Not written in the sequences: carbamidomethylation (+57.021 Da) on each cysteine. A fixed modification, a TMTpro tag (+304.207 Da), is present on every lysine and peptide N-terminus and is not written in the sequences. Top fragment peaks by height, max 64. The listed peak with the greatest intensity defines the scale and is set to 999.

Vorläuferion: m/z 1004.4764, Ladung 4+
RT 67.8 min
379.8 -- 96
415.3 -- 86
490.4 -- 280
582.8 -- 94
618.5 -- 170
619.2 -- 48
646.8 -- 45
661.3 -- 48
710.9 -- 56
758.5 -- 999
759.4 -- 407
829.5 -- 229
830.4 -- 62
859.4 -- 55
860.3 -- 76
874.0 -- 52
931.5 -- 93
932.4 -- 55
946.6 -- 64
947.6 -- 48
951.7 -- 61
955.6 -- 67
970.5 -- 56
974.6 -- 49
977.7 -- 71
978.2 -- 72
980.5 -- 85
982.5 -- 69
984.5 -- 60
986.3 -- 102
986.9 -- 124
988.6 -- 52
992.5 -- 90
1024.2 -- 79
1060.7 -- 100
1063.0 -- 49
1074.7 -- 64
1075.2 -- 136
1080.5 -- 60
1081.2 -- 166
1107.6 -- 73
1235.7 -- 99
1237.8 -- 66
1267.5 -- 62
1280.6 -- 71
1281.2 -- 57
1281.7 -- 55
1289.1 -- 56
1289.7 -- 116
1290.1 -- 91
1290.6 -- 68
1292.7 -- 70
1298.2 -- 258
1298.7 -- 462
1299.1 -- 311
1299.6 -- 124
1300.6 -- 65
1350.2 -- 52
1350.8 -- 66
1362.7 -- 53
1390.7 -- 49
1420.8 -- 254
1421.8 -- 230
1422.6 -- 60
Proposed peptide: GQPGNAYDGAGQPSAAYLSM(ox)SQGAVANANSTPPPYER
ID confidence: probable, 90%
Formula: C165[13C]7H261N47[15N]2O60S | Theoretical neutral mass: 4013.8775 Da | Share of listed intensity explained: 46% | Bonds covered: 12 of 36 | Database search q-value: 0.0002 | From protein: RNA-binding protein 14 (RBM14, Q96PK6) | Species: Homo sapiens | Observed mass: 4013.876 Da | Order taken from the database: G1-Q2, P3-A6, P13-V25, A26-A28, S30-P32, P33-R37
Peak identities: 379.8 [y6²⁺ or b5²⁺]; 415.3 [b6²⁺]; 490.4 [b2]; 582.8 [b9²⁺]; 618.5 [b10²⁺]; 661.3 [y5]; 758.5 [y6 or b5]; 829.5 [b6]; 830.4 [b6 13C]; 946.6 [y8]; 947.6 [y8 13C]; 974.6 [b7-H2O]; 992.5 [b7]; 1060.7 [y9]; 1107.6 [b8]; 1235.7 [b10]; 1292.7 [b11]; 1298.2 [y25²⁺]; 1350.2 [b25²⁺]; 1390.7 [y27²⁺]; 1420.8 [b12]; 1421.8 [b12 13C]

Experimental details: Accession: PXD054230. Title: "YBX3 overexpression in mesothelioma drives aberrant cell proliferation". Species of origin: Homo sapiens. Sample details: material: cultured cells; extract: OOPS interface (RNA-bound proteins); mixed conditions: mesothelioma patient-derived cell lines 7T, 8T, 13T and healthy primary control cells. Proteins were subjected to digestion with trypsin. Instrument and fragmentation method: Orbitrap Fusion Lumos, CID. Fragment tolerance: 0.5 m/z.